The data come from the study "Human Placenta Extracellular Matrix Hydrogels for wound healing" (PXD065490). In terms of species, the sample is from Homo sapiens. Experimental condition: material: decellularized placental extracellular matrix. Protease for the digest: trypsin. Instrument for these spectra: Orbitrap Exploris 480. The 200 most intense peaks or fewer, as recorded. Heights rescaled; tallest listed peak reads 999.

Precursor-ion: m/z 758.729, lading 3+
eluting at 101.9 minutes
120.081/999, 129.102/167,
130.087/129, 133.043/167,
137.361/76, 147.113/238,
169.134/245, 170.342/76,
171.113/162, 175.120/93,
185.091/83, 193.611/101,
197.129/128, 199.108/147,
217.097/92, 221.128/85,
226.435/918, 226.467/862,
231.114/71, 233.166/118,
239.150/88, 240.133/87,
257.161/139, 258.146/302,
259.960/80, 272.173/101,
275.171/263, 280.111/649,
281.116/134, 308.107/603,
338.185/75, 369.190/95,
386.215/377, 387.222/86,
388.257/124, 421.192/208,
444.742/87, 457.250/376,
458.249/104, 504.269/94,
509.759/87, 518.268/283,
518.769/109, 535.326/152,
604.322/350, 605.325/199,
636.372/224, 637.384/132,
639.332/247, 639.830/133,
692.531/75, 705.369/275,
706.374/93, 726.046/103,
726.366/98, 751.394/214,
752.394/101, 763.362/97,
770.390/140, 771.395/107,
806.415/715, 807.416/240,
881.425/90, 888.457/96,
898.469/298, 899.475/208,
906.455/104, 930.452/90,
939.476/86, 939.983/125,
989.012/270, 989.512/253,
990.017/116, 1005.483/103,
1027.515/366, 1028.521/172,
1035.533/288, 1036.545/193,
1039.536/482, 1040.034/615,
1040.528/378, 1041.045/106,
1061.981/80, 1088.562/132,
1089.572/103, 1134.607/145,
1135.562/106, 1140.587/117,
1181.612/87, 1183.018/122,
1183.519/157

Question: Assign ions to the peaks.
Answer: 147.113 y1 +K, 275.171 y2 +Q, 388.257 y3 +I, 535.326 y4 +F, 636.372 y5 +T, 751.394 y6 +D, 898.469 y7 +F, 1027.515 y8 +E, 1140.587 y9 +I, 939.476 y15++, 989.012 y16++ +V, 1039.536 y17++ +T, 197.129 b2 +VP, 1134.607 b10, 129.102 y1-H2O, 130.087 y1-NH3, 257.161 y2-H2O, 258.146 y2-NH3, 169.134 a2, 120.081 F immonium, 752.394 y6 iso1, 899.475 y7 iso1, 939.983 y15++ iso1, 989.512 y16++ iso1, 990.017 y16++ iso2, 1028.521 y8 iso1, 1040.034 y17++ iso1, 1040.528 y17++ iso2

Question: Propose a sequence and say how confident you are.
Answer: VPTVSRPYSFIEFDTFIQK
Match confidence: 99%